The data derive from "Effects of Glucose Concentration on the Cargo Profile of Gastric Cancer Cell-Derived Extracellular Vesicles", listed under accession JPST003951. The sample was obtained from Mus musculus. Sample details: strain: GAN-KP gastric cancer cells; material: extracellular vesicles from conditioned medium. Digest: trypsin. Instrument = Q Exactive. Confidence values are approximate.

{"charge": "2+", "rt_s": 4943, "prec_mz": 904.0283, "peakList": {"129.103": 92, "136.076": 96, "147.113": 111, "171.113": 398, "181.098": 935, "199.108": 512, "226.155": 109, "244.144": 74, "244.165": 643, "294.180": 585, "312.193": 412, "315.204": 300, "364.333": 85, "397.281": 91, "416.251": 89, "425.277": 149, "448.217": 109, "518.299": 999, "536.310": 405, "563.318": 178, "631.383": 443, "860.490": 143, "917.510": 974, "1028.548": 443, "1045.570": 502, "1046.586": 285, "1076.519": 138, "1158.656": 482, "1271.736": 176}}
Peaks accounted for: {"y1-H2O": 129.103, "y1": 147.113, "internal PT-CO": 171.113, "internal PT-H2O": 181.098, "internal PT": 199.108, "y2-H2O": 226.155, "y2": 244.165, "internal LPT-H2O": 294.180, "internal LPT": 312.193, "y3": 315.204, "y4": 416.251, "internal LLPT": 425.277, "b5-H2O": 518.299, "b5": 536.310, "y5": 563.318, "b6-H2O": 631.383, "y8": 860.490, "y9": 917.510, "y10-NH3": 1028.548, "y10": 1045.570, "y11": 1158.656, "y12": 1271.736}
Peptide: [Gln->pyro-Glu]-QLLPTLLQGPSIFTAPK
Chance of being right: 99%
Calculated monoisotopic mass: 1806.0291 Da; Explained intensity: 91%; Bonds covered: 10 of 16; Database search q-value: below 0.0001; Taxon: Mus musculus; Precursor neutral mass: 1806.042 Da; Residues whose order the peaks leave open: Q1-T5, P10-I12